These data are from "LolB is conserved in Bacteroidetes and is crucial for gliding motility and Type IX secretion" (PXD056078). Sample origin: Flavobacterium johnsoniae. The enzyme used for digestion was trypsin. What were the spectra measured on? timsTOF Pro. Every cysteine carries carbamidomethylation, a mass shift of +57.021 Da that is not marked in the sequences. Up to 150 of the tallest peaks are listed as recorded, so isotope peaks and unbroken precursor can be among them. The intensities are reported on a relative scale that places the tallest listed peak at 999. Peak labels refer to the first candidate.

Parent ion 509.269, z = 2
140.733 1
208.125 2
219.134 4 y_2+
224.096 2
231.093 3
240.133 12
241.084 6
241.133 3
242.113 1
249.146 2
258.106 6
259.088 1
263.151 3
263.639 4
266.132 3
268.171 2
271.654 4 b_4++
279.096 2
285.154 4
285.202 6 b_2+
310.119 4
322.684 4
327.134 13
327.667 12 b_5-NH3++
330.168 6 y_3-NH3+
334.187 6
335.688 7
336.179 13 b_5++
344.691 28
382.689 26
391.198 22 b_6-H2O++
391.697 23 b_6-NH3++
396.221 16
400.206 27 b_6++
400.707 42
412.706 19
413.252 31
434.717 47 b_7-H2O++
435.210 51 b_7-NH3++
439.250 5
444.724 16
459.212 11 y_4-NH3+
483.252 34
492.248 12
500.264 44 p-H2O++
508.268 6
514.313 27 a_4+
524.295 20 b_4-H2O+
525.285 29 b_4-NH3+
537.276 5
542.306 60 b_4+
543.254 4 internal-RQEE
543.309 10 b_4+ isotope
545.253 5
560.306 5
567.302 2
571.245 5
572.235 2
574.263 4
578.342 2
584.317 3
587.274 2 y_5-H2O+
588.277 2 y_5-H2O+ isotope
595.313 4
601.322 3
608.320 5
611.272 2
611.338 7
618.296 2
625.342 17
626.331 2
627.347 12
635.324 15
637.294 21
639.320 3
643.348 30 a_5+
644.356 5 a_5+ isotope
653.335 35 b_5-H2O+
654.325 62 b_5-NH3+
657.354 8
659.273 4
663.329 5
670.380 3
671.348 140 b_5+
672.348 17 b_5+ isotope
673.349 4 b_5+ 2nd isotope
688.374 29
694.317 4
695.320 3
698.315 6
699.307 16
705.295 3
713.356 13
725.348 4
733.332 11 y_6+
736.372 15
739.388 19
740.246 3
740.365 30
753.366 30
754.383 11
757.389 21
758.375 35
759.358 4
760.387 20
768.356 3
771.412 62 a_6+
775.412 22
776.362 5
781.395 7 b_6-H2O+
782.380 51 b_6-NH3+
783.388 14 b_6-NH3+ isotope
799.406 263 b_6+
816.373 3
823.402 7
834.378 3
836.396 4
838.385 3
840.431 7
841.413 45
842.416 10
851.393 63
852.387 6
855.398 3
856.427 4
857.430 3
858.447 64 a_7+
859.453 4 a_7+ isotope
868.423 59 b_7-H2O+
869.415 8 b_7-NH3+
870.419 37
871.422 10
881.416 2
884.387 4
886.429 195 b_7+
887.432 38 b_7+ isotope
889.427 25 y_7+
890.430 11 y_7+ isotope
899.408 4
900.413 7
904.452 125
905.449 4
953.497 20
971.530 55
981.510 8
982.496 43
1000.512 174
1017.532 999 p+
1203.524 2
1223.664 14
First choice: KRQEEQSI
Certainty: very high
Elemental formula: C41H72N14O16
Calculated mass: 1016.5251 Da
Intensity explained: 64%
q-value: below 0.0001
Source protein: Uncharacterized protein (SAMN05444388_102342, A0A1M6X823)
Order taken from the database: Q3-E4